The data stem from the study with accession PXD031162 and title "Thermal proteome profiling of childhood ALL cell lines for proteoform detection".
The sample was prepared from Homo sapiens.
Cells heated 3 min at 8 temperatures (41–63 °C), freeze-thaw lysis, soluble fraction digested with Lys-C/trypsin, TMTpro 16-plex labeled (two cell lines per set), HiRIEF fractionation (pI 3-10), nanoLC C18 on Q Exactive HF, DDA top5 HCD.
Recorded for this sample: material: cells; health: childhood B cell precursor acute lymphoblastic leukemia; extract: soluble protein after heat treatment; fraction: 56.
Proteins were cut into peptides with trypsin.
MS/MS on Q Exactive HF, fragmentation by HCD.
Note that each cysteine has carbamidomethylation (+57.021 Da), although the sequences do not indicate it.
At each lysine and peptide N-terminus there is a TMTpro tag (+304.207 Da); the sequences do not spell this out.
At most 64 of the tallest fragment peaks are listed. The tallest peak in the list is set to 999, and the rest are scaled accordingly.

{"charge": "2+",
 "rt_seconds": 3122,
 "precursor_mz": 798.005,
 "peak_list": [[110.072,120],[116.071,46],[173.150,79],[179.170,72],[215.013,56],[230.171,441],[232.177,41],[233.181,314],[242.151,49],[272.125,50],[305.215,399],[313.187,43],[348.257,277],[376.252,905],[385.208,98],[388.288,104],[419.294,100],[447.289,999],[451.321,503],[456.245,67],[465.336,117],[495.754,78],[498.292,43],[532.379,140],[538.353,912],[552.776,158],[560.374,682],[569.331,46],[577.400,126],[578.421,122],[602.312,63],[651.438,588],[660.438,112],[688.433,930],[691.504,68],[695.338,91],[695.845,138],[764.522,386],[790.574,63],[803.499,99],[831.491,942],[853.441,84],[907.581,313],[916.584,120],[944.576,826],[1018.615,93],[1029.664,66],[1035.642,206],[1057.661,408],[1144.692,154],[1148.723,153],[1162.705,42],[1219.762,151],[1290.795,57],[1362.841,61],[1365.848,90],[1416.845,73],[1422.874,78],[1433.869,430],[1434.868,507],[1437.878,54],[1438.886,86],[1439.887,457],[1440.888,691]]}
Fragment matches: 451.321 y1; 538.353 y2; 651.438 y3; 764.522 y4; 907.581 y5; 1035.642 y6; 1148.723 y7; 1219.762 y8; 376.252 b1; 447.289 b2; 560.374 b3; 688.433 b4; 831.491 b5; 944.576 b6; 1057.661 b7; 1144.692 b8; 1018.615 y6-NH3; 348.257 a1; 419.294 a2; 532.379 a3; 660.438 a4; 803.499 a5; 916.584 a6; 1029.664 a7; 242.151 int LQ; 272.125 int QE(+14.02); 313.187 int ALQ; 385.208 int LQE(+14.02); 456.245 int ALQE(+14.02); 498.292 int LQE(+14.02)L; 305.215 cleaved tag
Candidate: AALQE(+14.02)LLSK
Probability correct: 90%
Other possibilities: nothing close
Bond coverage: 8 of 8
Precursor neutral mass: 1593.995 Da